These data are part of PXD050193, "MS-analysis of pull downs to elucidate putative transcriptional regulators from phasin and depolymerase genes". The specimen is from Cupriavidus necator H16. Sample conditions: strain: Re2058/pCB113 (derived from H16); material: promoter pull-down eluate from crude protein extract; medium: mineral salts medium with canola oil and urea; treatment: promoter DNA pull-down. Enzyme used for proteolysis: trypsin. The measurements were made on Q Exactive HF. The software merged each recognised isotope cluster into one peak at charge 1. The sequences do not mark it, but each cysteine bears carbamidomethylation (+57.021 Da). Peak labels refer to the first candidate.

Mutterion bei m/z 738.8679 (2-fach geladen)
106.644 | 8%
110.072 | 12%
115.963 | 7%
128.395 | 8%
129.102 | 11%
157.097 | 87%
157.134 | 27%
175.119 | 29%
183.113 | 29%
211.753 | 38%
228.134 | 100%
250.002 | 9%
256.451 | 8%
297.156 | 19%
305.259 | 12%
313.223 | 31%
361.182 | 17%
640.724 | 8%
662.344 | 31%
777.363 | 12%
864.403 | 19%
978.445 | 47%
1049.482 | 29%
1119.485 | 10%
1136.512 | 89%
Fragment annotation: 175.119 [y1 +R]; 361.182 [y3 +GE]; 662.344 [y6 +TSI]; 777.363 [y7 +D]; 864.403 [y8 +S]; 978.445 [y9 +N]; 1049.482 [y10 +A]; 1136.512 [y11 +S]; 157.097 [b2 +VG]; 228.134 [b3 +A]; 1119.485 [y11-NH3]; 129.102 [a2]
Top hit: VGAISANSDTSIGER
Conf.: very high
Modified residues: none
Molecular formula: C59H101N19O25
Monoisotopic mass: 1475.7216 Da
Share of listed intensity explained: 69%
Cleavages seen: 10 of 14
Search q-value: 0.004
Protein: Chaperonin GroEL (groEL, Q0KDR7)
Protein positions: 147-161
Species: Cupriavidus necator
Measured neutral mass: 1475.721 Da
Specificity: one end was not made by the enzyme